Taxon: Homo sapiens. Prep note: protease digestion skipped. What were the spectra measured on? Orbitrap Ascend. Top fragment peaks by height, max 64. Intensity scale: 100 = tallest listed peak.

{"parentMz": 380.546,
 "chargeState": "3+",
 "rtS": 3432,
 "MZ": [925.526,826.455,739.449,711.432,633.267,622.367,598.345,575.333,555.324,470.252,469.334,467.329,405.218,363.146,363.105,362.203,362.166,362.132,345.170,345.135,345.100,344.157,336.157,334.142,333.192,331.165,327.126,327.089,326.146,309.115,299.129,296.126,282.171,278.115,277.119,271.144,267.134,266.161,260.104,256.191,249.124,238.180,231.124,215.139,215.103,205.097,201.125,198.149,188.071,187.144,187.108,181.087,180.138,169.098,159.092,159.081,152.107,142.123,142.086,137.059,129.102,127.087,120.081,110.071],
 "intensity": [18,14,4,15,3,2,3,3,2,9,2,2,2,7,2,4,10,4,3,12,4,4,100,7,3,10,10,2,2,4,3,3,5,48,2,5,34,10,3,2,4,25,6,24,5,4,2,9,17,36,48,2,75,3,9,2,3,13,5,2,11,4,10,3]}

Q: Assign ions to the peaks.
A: 205.097 y1; 333.192 y2; 470.252 y3; 598.345 y4; 711.432 y5; 826.455 y6; 925.526 y7; 215.103 b2; 405.218 y6-17^2; 187.108 a2; 110.071 imm H; 159.092 imm W

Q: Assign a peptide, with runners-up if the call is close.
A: DVVDLKHKW
Est. probability: 99%
Not ruled out: none close